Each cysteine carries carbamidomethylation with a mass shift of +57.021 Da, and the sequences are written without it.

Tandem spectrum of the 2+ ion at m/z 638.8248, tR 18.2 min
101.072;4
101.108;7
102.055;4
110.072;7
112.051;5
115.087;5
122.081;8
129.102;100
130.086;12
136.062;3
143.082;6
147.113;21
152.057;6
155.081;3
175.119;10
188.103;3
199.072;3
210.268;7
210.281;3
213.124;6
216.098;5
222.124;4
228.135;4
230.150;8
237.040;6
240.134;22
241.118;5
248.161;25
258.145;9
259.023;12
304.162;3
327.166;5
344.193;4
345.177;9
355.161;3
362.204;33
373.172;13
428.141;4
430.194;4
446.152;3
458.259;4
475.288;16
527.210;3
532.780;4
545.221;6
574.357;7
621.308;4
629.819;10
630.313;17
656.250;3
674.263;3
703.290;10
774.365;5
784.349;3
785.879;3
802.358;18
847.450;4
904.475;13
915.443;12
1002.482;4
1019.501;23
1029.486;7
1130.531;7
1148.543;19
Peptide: KEDGGSEVINTK
Assignment confidence: near certain, 99%
Molecular formula: C52H89N15O22; Theoretical neutral mass: 1275.6307 Da; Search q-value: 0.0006; Precursor neutral mass: 1275.635 Da
Fragment assignments:
101.072;4 = unknown
101.108;7 = a1
102.055;4 = imm E
110.072;7 = unknown
112.051;5 = unknown
115.087;5 = unknown
122.081;8 = unknown
129.102;100 = y1-H2O
130.086;12 = y1-NH3
136.062;3 = unknown
143.082;6 = unknown
147.113;21 = y1
152.057;6 = unknown
155.081;3 = unknown
175.119;10 = unknown
188.103;3 = NT-CO internal
199.072;3 = unknown
210.268;7 = unknown
210.281;3 = unknown
213.124;6 = unknown
216.098;5 = NT internal
222.124;4 = unknown
228.135;4 = IN internal
230.150;8 = a2
237.040;6 = unknown
240.134;22 = b2-H2O
241.118;5 = b2-NH3
248.161;25 = y2
258.145;9 = b2
259.023;12 = unknown
304.162;3 = unknown
327.166;5 = unknown
344.193;4 = y3-H2O
345.177;9 = a3
355.161;3 = b3-H2O
362.204;33 = y3
373.172;13 = b3
428.141;4 = unknown
430.194;4 = b4
446.152;3 = unknown
458.259;4 = y4-NH3
475.288;16 = y4
527.210;3 = unknown
532.780;4 = unknown
545.221;6 = unknown
574.357;7 = y5
621.308;4 = unknown
629.819;10 = precursor-H2O²⁺
630.313;17 = precursor-NH3²⁺
656.250;3 = unknown
674.263;3 = unknown
703.290;10 = b7
774.365;5 = a8
784.349;3 = b8-H2O
785.879;3 = unknown
802.358;18 = b8
847.450;4 = y8
904.475;13 = y9
915.443;12 = b9
1002.482;4 = y10-NH3
1019.501;23 = y10
1029.486;7 = b10
1130.531;7 = b11
1148.543;19 = y11

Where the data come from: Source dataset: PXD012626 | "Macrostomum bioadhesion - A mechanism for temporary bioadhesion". Source organism: Macrostomum lignano. Sample conditions: strain: DV1. The protease used was trypsin. Precursors were fragmented using HCD; instrument: Q Exactive.